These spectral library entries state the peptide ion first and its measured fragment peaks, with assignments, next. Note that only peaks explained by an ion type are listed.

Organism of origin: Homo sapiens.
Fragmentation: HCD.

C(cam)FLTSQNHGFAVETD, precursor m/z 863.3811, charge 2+
308.106 : 100 "b2"
280.111 : 91 "a2"
235.092 : 71 "y2"
1362.630 : 45 "b12"
421.190 : 44 "b3"
632.282 : 41 "b11++"
1305.571 : 41 "y12"
134.045 : 38 "y1"
1263.551 : 36 "b11"
346.124 : 33 "y3-H2O"
1418.668 : 24 "y13"
1204.518 : 20 "y11"
1491.656 : 19 "b13"
1192.538 : 18 "b10"
738.339 : 17 "y7"
120.081 : 16 "immonium F"
364.136 : 16 "y3"
133.043 : 15 "a1"
623.280 : 12 "b11-H2O++"
522.241 : 12 "b4"
102.056 : 12 "immonium E"
231.098 : 11 "int ET"
171.113 : 11 "int AV"
1246.517 : 10 "b11-NH3"
213.087 : 10 "int ET-H2O"
971.427 : 10 "y9-H2O"
229.119 : 10 "int VE"
681.812 : 10 "b12++"
746.341 : 6 "b13++"
970.435 : 6 "b8-H2O"
463.204 : 6 "y4"
1045.449 : 5 "b9"
989.437 : 5 "y9"
1287.578 : 5 "y12-H2O"
672.817 : 5 "b12-H2O++"
737.329 : 5 "b6"
110.072 : 5 "immonium H"
203.103 : 5 "int ET-CO"
217.081 : 4 "y2-H2O"
143.118 : 4 "int AV-CO"
445.195 : 4 "y4-H2O"
1400.644 : 4 "y13-H2O"
252.110 : 4 "int NH"
1100.464 : 4 "y10-NH3"
300.157 : 4 "int AVE"
523.235 : 3 "b9++"
101.071 : 3 "immonium Q"
How sure: 0.99

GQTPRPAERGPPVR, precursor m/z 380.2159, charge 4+
411.240 : 100 "y11+++"
444.923 : 97 "y12+++"
175.120 : 64 "y1"
489.779 : 47 "y9++"
186.088 : 22 "b2"
169.062 : 19 "b2-NH3"
112.088 : 16 "immonium R-NH3"
371.242 : 14 "y3"
607.844 : 14 "y11-NH3++"
525.316 : 13 "y5"
341.213 : 13 "y6++"
158.093 : 10 "a2"
559.318 : 8 "y10-NH3++"
234.651 : 4 "y4++"
608.318 : 4 "int PAERGP"
468.294 : 4 "y4"
157.109 : 3 "y1-H2O"
481.266 : 3 "y9-NH3++"
How sure: 0.99